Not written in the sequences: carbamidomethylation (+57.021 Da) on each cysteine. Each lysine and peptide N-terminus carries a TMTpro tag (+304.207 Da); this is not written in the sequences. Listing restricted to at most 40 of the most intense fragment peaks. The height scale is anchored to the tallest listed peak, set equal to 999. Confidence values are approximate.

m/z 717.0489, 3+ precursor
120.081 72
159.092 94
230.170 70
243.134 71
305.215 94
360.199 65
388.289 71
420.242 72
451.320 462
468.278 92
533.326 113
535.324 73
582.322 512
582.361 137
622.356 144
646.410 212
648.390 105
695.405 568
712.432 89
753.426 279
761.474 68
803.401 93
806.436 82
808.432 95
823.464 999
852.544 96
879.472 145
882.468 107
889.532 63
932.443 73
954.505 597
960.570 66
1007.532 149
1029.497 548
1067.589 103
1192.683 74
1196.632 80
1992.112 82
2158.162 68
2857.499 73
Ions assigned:
ion	m/z
y1 +K	451.320
y2 +M	582.361
y4 +GN	753.426
y5 +E	882.468
b1 +Y	468.278
b2 +N	582.322
b3 +L	695.405
b4 +Q	823.464
b5 +M	954.505
b6 +L	1067.589
b7 +E	1196.632
b4-NH3	806.436
int LE	243.134
whole tag	305.215
Best candidate: YNLQMLEAEGNMK
Confidence: 0.99
Other possibilities: nothing close
Modified residues: only the fixed ones | Matched intensity: 59% | Cleavages seen: 11 of 12 | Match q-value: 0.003 | Measured neutral mass: 2148.125 Da

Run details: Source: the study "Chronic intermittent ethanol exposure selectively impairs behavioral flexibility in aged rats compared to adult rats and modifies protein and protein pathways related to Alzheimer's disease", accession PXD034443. Derived from Rattus norvegicus. Experimental condition: material: hippocampus; time: young adult (8 weeks old at start); tmt mix: ethanol gavage and water gavage rats; fraction: 4. Digest: trypsin. The instrument used was Q Exactive HF.